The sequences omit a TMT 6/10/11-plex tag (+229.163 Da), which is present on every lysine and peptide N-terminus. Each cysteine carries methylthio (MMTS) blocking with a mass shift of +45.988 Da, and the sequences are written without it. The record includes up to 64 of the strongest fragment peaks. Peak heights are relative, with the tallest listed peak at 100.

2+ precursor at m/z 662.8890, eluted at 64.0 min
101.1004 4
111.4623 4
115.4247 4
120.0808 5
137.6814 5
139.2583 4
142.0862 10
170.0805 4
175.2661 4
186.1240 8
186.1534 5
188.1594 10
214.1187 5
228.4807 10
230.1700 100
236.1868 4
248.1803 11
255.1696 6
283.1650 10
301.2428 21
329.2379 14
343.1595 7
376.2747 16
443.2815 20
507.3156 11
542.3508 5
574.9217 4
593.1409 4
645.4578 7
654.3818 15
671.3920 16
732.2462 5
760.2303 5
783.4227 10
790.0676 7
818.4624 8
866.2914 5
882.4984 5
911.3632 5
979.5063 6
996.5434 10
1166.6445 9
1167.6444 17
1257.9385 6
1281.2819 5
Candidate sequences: {"VNVEFMK": 0.99}
Formula: C55[13C]8H103N11[15N]2O15S; Calculated mass: 1323.7626 Da; Precursor error: +0.6 ppm; Backbone bonds with an ion: 6 of 6; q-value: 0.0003; Protein: Tripeptidyl-peptidase 1 (TPP1, G1SRB7); Protein's organism: Oryctolagus cuniculus; Neutral mass: 1323.763 Da
Peak identities: imm(F) = 120.0808, intact tag = 230.1700, a1 = 301.2428, b1 = 329.2379, NVE internal = 343.1595, y1 = 376.2747, b2 = 443.2815, y2 = 507.3156, b3 = 542.3508, y3 = 654.3818, b4 = 671.3920, y4 = 783.4227, b5 = 818.4624, y5 = 882.4984, y6-NH3 = 979.5063, y6 = 996.5434

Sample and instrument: Taxonomy: Oryctolagus cuniculus. Recorded for this sample: strain: New Zealand White; material: left ventricular myocardium; tmt channels: daunorubicin-treated and saline control, 3 animals each. Proteolytic enzyme: trypsin. Measured on Q Exactive (HCD).